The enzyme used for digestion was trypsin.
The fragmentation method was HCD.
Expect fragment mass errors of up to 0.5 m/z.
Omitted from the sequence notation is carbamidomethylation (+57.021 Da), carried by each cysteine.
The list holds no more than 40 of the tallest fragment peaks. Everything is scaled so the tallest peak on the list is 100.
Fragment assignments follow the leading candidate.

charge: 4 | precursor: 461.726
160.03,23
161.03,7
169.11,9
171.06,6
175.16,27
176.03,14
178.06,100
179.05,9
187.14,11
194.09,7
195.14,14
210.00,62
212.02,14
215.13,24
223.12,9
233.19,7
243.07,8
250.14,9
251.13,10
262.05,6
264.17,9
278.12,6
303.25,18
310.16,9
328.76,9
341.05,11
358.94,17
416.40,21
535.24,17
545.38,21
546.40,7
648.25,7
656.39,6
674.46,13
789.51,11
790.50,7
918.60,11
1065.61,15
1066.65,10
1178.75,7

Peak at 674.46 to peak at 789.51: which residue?
Spacing 115.05 -> aspartate (D), residue mass 115.03.

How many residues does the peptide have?
The peptide is 16 residues long.

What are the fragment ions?
175.16 is y(1), 303.25 is y(2), 416.40 is y(3), 545.38 is y(4), 674.46 is y(5), 789.51 is y(6), 918.60 is y(7), 1065.61 is y(8), 1178.75 is y(9), 243.07 is b(2), 656.39 is y(5)-H2O, 648.25 is b(7)-H2O, 215.13 is a(2), 546.40 is y(4) isotope, 790.50 is y(6) isotope, 1066.65 is y(8) isotope

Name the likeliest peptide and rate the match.
1. IEGGDGHLFEDEEIKR - 99%